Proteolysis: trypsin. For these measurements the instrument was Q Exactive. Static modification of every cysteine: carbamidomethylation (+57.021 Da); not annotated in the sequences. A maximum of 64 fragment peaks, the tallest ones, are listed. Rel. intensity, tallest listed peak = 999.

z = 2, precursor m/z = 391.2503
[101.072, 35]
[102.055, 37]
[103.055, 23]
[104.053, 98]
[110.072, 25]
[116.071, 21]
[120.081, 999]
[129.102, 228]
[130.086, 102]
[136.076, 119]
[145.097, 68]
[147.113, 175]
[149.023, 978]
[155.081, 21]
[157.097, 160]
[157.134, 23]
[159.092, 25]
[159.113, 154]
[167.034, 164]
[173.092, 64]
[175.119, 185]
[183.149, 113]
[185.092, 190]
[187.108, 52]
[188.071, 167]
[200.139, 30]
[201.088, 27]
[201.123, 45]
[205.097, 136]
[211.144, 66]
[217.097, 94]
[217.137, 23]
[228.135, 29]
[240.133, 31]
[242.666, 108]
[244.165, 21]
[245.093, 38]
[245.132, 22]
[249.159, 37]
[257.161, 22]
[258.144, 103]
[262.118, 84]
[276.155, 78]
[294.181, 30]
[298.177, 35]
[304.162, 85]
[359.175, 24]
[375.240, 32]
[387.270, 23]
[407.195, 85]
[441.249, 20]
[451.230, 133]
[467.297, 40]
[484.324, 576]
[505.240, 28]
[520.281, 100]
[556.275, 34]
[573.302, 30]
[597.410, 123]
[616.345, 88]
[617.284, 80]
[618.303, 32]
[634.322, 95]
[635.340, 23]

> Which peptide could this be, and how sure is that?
{"SPLPIVR": "very strong, 98%"}

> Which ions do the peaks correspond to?
175.119 (y1), 387.270 (y3), 484.324 (y4), 242.666 (y4++), 597.410 (y5), 185.092 (b2), 298.177 (b3), 257.161 (y2-NH3), 467.297 (y4-NH3), 157.097 (a2)

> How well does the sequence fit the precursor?
We calculate m/z 391.2502, so the error is +0.3 ppm.

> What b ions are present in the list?
b2 and b3.

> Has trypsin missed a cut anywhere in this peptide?
It has none.

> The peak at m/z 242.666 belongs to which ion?
The peak at m/z 242.666 is the ion y4++, which here means the last 4 residues (PIVR), charge 2+.